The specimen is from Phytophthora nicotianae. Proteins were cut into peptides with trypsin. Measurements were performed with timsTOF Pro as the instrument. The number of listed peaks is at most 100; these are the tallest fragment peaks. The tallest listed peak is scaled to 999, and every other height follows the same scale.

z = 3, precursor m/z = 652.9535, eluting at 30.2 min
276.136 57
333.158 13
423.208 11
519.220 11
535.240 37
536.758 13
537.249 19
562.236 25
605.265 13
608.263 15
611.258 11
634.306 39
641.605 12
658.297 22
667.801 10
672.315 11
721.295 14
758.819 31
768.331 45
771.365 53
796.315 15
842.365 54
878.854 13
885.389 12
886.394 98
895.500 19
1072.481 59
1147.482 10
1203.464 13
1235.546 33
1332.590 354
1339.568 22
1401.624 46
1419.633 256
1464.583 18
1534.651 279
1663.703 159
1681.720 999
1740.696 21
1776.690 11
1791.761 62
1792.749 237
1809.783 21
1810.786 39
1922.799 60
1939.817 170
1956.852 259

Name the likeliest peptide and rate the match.
FQFDSPYWDHVSDDAK
Estimated probability: 0.99

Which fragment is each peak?
- y5, 535.240
- y6, 634.306
- y7, 771.365
- y8, 886.394
- y9, 1072.481
- y10, 1235.546
- y11, 1332.590
- y12, 1419.633
- y13, 1534.651
- y14, 1681.720
- y15, 1809.783
- b2, 276.136
- b3, 423.208
- b7, 885.389
- y11-17^2+, 658.297
- y12-18, 1401.624
- y13-18^2+, 758.819
- y14-18, 1663.703
- y15-18, 1791.761
- b15-18, 1792.749
- p, 1956.852
- internal PYWD, 562.236
- y15 isotope, 1810.786

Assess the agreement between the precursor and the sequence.
That is an error of +3.1 ppm, since the calculated m/z is 652.9515.